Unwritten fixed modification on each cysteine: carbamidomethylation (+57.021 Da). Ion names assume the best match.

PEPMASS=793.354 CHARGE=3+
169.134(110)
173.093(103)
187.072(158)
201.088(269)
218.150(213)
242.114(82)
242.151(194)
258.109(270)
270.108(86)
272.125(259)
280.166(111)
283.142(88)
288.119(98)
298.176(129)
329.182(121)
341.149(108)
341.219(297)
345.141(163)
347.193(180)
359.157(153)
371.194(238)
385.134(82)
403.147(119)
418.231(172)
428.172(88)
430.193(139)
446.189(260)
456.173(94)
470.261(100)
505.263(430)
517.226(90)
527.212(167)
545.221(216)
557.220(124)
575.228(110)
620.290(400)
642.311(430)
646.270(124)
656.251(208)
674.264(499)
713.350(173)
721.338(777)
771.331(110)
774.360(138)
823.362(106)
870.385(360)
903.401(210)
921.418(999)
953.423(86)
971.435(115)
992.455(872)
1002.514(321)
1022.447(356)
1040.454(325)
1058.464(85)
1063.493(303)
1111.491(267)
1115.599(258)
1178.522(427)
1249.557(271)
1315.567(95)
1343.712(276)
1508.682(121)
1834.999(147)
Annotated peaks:
  173.093 int AT
  187.072 int AD
  201.088 int AE
  218.150 y2
  258.109 int AAD
  270.108 int AES-H2O
  272.125 b3
  280.166 int PVT-H2O
  288.119 int AES
  298.176 int PVT
  329.182 y3-H2O
  341.149 b4-H2O
  345.141 int SAAD
  347.193 y3
  359.157 b4
  403.147 int ESAD
  418.231 y4
  430.193 b5
  505.263 y5
  517.226 a6
  527.212 b6-H2O
  545.221 b6
  620.290 y6
  646.270 a7
  656.251 b7-H2O
  674.264 b7
  721.338 y7
  774.360 y8-H2O
  870.385 b9
  903.401 y9-H2O
  921.418 y9
  953.423 b10-H2O
  971.435 b10
  992.455 y10
  1040.454 b11-H2O
  1058.464 b11
  1063.493 y11
  1111.491 b12-H2O
  1178.522 y12
  1249.557 y13
  1315.567 b14
  1508.682 y16
Best candidate: AAESADEPVTSAADAAEATDSAEAK - 0.99
Mods: none
Chemical formula: C95H152N26O45
Calculated monoisotopic mass: 2377.0405 Da
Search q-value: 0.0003
Measured neutral mass: 2377.040 Da
Order not shown by the fragments: A1-E3, P8-V9, E17-A18, A24-K25

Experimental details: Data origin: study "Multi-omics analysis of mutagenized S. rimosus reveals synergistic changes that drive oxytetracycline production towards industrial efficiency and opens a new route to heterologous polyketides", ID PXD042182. Species sampled: Streptomyces rimosus subsp. rimosus. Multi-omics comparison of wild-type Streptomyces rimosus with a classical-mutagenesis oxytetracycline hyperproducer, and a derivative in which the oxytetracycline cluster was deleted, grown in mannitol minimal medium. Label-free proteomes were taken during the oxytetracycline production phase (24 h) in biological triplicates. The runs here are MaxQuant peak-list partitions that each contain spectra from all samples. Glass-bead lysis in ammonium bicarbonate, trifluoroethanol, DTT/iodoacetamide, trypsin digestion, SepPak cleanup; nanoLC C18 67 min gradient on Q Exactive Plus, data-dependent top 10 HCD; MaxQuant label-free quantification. Experimental condition: material: cells. The protease used was trypsin. Fragment m/z values are singly charged equivalents where a charge could be assigned, and as recorded otherwise.